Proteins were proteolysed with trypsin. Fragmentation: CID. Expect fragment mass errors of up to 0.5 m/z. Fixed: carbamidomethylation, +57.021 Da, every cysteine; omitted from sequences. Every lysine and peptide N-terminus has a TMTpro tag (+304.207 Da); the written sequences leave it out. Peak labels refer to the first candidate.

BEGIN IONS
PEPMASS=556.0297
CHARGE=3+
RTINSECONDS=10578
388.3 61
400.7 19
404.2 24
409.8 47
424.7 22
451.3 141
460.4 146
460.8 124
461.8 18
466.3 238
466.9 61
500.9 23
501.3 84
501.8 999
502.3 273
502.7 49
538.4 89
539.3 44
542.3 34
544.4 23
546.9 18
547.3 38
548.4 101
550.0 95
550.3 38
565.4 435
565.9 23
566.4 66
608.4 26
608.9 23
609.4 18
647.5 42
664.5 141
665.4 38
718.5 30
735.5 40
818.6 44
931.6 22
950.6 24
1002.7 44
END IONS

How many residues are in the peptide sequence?
10 residues.

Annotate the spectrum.
451.3 = y1 +K; 565.4 = y2 +N; 664.5 = y3 +V; 735.5 = y4 +A; 404.2 = b1 +V; 818.6 = b5; 409.8 = b5++; 931.6 = b6 +L; 466.3 = b6++; 1002.7 = b7 +A; 501.8 = b7++; 547.3 = y2-H2O; 548.4 = y2-NH3; 647.5 = y3-NH3; 718.5 = y4-NH3; 550.0 = p-H2O+++; 665.4 = y3 iso1

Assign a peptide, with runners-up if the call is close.
VLSTLLAVNK
Estimated probability: 99%
Close rivals: none

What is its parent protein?
Rho guanine nucleotide exchange factor 6 (ARHGEF6, Q15052), residues 99 to 108.